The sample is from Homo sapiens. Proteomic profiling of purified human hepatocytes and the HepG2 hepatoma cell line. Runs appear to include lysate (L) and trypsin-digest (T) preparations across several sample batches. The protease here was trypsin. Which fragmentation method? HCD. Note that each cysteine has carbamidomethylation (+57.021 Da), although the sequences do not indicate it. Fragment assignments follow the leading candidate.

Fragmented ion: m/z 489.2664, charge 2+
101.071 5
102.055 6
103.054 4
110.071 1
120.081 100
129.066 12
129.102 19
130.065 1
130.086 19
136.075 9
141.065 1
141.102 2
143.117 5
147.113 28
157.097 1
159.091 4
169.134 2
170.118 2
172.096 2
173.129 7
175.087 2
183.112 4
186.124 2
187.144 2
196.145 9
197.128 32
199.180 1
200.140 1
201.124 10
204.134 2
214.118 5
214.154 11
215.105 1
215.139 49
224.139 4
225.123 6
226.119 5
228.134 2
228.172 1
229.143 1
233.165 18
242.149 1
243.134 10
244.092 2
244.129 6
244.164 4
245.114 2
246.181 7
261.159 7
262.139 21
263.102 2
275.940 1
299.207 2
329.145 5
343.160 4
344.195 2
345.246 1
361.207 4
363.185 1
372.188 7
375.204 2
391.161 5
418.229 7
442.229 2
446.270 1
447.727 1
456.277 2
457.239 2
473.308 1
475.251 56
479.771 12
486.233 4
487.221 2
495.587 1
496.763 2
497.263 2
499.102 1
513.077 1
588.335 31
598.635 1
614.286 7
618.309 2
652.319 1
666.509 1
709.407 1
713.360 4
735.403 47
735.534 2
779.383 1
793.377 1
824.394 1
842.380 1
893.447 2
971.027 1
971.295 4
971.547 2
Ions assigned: y1 = 147.113, y2 = 262.139, y3 = 361.207, y4 = 418.229, y5 = 475.251, y6 = 588.335, y7 = 735.403, b2 = 243.134, y1-H2O = 129.102, y1-NH3 = 130.086, y2-H2O = 244.129, y2-NH3 = 245.114, y5-H2O = 457.239, b2-H2O = 225.123, b3-H2O = 372.188, a1 = 102.055, a2 = 215.139, internal GV = 157.097, internal GGV = 214.118, internal LGG = 228.134, internal IF-CO = 233.165, internal IF = 261.159, internal GGVD = 329.145, internal FLGG = 375.204, imm F = 120.081
Sequence: Q(deam)IFLGGVDK, probable
Mods: deamidation on Q1
Residues the ladder does not order: Q1-I2